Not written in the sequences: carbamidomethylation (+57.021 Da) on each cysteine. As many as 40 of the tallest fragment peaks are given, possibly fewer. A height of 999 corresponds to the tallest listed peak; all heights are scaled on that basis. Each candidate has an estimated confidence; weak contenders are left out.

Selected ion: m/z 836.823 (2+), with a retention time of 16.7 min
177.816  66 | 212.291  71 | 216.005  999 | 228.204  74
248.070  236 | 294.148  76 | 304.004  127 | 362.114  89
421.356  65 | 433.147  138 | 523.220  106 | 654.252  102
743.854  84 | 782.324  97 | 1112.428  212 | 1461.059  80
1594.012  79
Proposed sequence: SCNAQSDQGAMNDM[Oxidation]K
Certainty: high
Alternatives: none close
Monoisotopic mass: 1671.6287 Da
Cleavages seen: 8 of 14
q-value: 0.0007
Taxon: Bos taurus
Precursor neutral mass: 1671.631 Da
Peak identities:
y2 +M[Oxidation]K 294.15
y4 +ND 523.22
y5 +M 654.25
y7 +GA 782.32
y10 +SDQ 1112.43
b2 +SC 248.07
b3 +N 362.11
b4 +A 433.15

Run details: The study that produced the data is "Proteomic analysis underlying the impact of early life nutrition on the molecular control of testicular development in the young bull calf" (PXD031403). The specimen is from Bos taurus. Experimental condition: material: testes parenchyma. Peptides were produced with trypsin as the protease. Acquisition: HCD on Q Exactive.